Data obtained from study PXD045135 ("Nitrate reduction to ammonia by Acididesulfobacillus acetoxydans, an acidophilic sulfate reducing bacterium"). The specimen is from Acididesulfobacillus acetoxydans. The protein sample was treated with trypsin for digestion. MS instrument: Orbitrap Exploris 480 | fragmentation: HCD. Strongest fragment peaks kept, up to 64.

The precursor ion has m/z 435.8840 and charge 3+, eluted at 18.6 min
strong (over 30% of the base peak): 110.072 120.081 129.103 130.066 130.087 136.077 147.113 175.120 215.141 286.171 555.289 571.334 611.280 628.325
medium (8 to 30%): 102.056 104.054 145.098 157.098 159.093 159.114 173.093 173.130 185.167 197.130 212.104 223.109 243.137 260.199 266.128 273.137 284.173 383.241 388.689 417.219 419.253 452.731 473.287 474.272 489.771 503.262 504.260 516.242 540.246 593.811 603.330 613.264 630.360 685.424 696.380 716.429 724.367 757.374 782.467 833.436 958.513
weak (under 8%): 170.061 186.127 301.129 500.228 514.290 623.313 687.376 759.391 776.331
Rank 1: NWTAFDPNKGR
Confidence: confident, 99%
Modified residues: none
Chemical formula: C58H84N18O17
Calculated mass: 1304.6262 Da
Protein: ABC transporter (DEACI_0418, A0A8S0WED2)
Residues: 269-279
Protein's organism: Acididesulfobacillus acetoxydans
Stretches of unproven order: N1-W2, F5-D6, N8-G10
Peak annotations:
* 120.08 = imm(F)
* 175.12 = y1
* 286.17 = y5++
* 571.33 = y5
* 159.09 = imm(W)
* 273.14 = a2
* 474.27 = y4
* 452.73 = y8++
* 503.26 = y9++
* 417.22 = y7++
* 833.44 = y7
* 301.13 = b2